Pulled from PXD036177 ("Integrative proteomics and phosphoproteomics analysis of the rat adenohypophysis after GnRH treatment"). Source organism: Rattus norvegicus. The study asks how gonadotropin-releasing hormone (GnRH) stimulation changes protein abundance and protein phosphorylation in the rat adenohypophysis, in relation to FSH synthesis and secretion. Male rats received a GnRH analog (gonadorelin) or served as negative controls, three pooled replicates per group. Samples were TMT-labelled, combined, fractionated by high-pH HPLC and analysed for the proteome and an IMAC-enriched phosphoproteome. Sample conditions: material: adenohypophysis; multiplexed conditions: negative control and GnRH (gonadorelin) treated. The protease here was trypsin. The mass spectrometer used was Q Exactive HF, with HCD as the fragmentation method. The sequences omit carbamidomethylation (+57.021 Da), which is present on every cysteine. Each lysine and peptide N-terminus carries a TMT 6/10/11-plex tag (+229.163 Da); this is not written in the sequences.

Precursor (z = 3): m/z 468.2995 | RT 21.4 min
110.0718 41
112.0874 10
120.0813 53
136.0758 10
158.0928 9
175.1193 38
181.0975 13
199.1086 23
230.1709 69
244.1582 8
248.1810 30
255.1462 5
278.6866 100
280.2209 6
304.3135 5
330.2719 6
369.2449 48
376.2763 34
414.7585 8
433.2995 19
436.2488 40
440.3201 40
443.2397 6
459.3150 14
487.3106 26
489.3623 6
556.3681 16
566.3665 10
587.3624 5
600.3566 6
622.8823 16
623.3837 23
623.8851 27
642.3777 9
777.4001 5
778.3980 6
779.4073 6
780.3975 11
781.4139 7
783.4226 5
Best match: KTSLSVGPR (fairly confident, 90%)
PTMs: only the fixed ones
Calculated mass: 1401.8709 Da
Intensity explained: 17%
Bonds covered: 2 of 8
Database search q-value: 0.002
From protein: Thyroid hormone receptor interactor 4 (Trip4, A0ABK0LWZ7)
Peak identities: 175.12 -> y1 +R, 566.37 -> b7²⁺, 158.09 -> y1-NH3, 255.15 -> y2-NH3, 112.09 -> imm R-NH3, 230.17 -> cleaved tag